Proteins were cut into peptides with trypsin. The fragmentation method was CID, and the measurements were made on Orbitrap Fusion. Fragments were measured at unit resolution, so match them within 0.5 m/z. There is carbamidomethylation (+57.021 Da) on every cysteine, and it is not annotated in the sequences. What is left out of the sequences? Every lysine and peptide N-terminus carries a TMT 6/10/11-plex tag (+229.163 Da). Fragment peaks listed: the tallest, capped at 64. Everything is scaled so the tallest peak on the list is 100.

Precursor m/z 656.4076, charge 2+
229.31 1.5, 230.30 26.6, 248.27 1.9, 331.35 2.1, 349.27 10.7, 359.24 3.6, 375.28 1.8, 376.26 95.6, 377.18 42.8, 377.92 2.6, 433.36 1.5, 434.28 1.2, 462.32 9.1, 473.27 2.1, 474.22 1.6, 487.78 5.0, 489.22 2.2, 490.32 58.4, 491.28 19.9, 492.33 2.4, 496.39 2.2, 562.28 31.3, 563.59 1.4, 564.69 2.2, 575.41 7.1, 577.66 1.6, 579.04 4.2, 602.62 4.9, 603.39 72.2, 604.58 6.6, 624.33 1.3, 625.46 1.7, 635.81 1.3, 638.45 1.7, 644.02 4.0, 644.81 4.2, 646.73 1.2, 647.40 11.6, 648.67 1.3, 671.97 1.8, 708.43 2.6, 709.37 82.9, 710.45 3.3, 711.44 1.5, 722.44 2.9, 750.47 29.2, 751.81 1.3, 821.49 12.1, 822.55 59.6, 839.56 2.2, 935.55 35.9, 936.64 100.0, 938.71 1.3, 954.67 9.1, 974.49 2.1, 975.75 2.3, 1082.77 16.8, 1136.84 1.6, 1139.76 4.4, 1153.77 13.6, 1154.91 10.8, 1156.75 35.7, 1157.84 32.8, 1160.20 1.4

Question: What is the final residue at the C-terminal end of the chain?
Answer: Lysine, written K.

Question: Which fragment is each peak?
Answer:
376.26  y1 +K
491.28  y2 +D
562.28  y3 +A
709.37  y4 +F
822.55  y5 +I
935.55  y6 +L
490.32  b2 +FL
603.39  b3 +I
750.47  b4 +F
821.49  b5 +A
936.64  b6 +D
359.24  y1-NH3
349.27  a1
462.32  a2
575.41  a3
722.44  a4
647.40  parent-H2O 2+
492.33  y2 M+1
604.58  b3 M+1
710.45  y4 M+1

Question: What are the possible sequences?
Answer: FLIFADK
Assignment confidence: very high, 99%

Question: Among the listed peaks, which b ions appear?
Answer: b2, b3, b4, b5 and b6.

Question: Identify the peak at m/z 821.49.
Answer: m/z 821.49 is due to b5, that is, the first 5 residues (FLIFA), charge 1+.